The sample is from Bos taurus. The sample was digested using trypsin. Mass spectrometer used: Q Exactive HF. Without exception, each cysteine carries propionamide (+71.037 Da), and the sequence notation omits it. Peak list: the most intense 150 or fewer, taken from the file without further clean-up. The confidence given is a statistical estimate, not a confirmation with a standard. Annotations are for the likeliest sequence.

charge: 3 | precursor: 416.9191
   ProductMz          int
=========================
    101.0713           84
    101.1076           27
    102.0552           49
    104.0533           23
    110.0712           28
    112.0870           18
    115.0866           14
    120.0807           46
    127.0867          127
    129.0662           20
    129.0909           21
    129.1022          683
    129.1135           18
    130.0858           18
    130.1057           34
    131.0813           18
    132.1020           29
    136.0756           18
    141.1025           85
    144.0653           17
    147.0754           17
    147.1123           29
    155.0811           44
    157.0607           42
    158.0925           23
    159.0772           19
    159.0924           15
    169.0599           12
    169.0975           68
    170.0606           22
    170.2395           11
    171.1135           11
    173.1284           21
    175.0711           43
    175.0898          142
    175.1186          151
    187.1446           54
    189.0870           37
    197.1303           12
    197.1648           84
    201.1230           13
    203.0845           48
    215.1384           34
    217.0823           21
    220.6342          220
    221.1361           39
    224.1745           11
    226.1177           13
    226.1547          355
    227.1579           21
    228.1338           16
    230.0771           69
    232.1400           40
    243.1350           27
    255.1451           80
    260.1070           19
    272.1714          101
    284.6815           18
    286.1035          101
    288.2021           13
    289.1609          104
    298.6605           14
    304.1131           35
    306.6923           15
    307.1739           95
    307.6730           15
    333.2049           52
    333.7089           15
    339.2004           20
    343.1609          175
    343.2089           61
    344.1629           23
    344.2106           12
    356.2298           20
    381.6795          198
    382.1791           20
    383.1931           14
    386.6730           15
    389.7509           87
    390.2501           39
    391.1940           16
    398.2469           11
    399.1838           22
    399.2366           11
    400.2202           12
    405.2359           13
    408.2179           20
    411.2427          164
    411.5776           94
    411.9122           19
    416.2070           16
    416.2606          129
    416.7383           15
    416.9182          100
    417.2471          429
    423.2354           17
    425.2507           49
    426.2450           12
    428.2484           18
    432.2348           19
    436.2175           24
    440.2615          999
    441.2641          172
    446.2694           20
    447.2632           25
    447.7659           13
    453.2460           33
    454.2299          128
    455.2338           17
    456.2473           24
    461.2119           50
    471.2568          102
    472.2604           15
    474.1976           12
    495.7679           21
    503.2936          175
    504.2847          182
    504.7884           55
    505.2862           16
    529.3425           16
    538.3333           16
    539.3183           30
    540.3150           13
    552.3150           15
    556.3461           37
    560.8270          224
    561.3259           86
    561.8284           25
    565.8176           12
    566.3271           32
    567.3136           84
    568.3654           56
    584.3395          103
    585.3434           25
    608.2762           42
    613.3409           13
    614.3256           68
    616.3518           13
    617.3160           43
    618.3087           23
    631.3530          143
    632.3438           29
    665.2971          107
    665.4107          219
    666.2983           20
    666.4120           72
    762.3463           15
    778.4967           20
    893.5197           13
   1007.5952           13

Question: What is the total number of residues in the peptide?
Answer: The peptide is 11 residues long.

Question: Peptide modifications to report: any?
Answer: No modifications to list.

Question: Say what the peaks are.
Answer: 101.11 a1, 112.09 immonium R-NH3, 129.11 immonium R, 141.10 int(PA-CO), 158.09 y1-NH3, 169.10 int(PA), 175.12 y1, 220.63 y4(2+), 221.14 y4(2+) 13C, 224.17 b2-H2O, 226.15 int(PK), 227.16 int(PK) 13C, 228.13 int(IN), 230.08 int(ND), 255.15 y2-NH3, 272.17 y2, 284.68 y5(2+), 333.20 y6(2+), 333.71 y6(2+) 13C, 339.20 b3-NH3, 343.16 int(IND), 343.21 y3, 344.16 int(IND) 13C, 344.21 y3 13C, 356.23 b3, 389.75 y7(2+), 390.25 y7(2+) 13C, 411.24 prec-NH3(3+), 411.58 prec-NH3(3+) 13C, 411.91 prec-NH3(3+) 13C2, 416.92 prec(3+), 423.24 y4-NH3, 440.26 y4, 441.26 y4 13C, 447.26 y8(2+), 447.77 y8(2+) 13C, 453.25 b4-H2O, 454.23 b4-NH3, 455.23 b4-NH3 13C, 456.25 int(INDL), 471.26 b4, 472.26 b4 13C, 495.77 y9-NH3(2+), 504.28 y9(2+), 504.79 y9(2+) 13C, 505.29 y9(2+) 13C2, 552.32 y10-NH3(2+), 556.35 a5, 560.83 y10(2+), 561.33 y10(2+) 13C, 561.83 y10(2+) 13C2, 566.33 b5-H2O, 567.31 b5-NH3, 584.34 b5, 585.34 b5 13C, 665.41 y6, 666.41 y6 13C, 778.50 y7, 893.52 y8

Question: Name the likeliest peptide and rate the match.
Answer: KINDLPKPAPR
ID confidence: 99%
Other contenders: none found

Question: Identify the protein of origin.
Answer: DAB adaptor protein 2 (DAB2, F1N371), residues 708 to 718.